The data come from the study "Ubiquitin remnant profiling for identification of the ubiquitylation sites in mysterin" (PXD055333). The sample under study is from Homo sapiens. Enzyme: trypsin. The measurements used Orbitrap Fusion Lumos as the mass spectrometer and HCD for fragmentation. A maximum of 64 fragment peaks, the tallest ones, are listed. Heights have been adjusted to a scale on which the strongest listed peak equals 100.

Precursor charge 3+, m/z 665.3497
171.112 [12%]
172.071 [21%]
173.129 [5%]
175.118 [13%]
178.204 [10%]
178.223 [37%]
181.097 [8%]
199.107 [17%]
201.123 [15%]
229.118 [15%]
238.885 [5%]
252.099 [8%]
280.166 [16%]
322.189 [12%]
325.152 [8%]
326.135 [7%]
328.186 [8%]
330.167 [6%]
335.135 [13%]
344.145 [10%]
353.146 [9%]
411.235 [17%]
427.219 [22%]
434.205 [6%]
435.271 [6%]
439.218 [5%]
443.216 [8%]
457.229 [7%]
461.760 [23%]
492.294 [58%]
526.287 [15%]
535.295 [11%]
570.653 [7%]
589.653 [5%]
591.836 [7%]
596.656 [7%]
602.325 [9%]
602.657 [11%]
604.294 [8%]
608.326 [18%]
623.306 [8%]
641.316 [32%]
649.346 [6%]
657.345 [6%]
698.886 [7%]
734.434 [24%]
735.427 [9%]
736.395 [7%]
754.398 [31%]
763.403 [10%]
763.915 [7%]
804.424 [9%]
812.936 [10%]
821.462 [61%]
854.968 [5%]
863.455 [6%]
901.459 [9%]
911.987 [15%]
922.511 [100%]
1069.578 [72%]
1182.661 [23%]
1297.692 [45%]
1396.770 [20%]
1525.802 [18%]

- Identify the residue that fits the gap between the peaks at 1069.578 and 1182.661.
  The difference is 113.083, which corresponds to leucine or isoleucine (L/I), residue mass 113.084.

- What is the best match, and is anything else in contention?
  GNPTVEVDLFTSK[GG]GLFR (confidence 99%)

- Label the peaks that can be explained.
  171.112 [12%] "int(GL)"
172.071 [21%] "b2"
173.129 [5%] "int(TV-CO)"
175.118 [13%] "y1"
178.204 [10%] "none"
178.223 [37%] "none"
181.097 [8%] "int(PT-H2O)"
199.107 [17%] "int(PT)"
201.123 [15%] "int(TV)"
229.118 [15%] "int(VE)"
238.885 [5%] "none"
252.099 [8%] "b3-NH3"
280.166 [16%] "none"
322.189 [12%] "y2"
325.152 [8%] "none"
326.135 [7%] "int(EVD-H2O)"
328.186 [8%] "int(VEV)"
330.167 [6%] "int(TVE)"
335.135 [13%] "none"
344.145 [10%] "int(EVD)"
353.146 [9%] "b4-NH3"
411.235 [17%] "y6 2+"
427.219 [22%] "int(PTVE)"
434.205 [6%] "none"
435.271 [6%] "y3"
439.218 [5%] "none"
443.216 [8%] "int(VEVD)"
457.229 [7%] "int(EVDL)"
461.760 [23%] "y7 2+"
492.294 [58%] "y4"
526.287 [15%] "y8-H2O 2+"
535.295 [11%] "y8 2+"
570.653 [7%] "none"
589.653 [5%] "none"
591.836 [7%] "y9 2+"
596.656 [7%] "none"
602.325 [9%] "none"
602.657 [11%] "none"
604.294 [8%] "none"
608.326 [18%] "y15 3+"
623.306 [8%] "none"
641.316 [32%] "int(PTVEVD)"
649.346 [6%] "y10 2+"
657.345 [6%] "none"
698.886 [7%] "y11 2+"
734.434 [24%] "y5"
735.427 [9%] "none"
736.395 [7%] "none"
754.398 [31%] "y12-H2O 2+"
763.403 [10%] "y12 2+"
763.915 [7%] "none"
804.424 [9%] "none"
812.936 [10%] "y13 2+"
821.462 [61%] "y6"
854.968 [5%] "none"
863.455 [6%] "y14 2+"
901.459 [9%] "b16-H2O 2+"
911.987 [15%] "y15 2+"
922.511 [100%] "y7"
1069.578 [72%] "y8"
1182.661 [23%] "y9"
1297.692 [45%] "y10"
1396.770 [20%] "y11"
1525.802 [18%] "y12"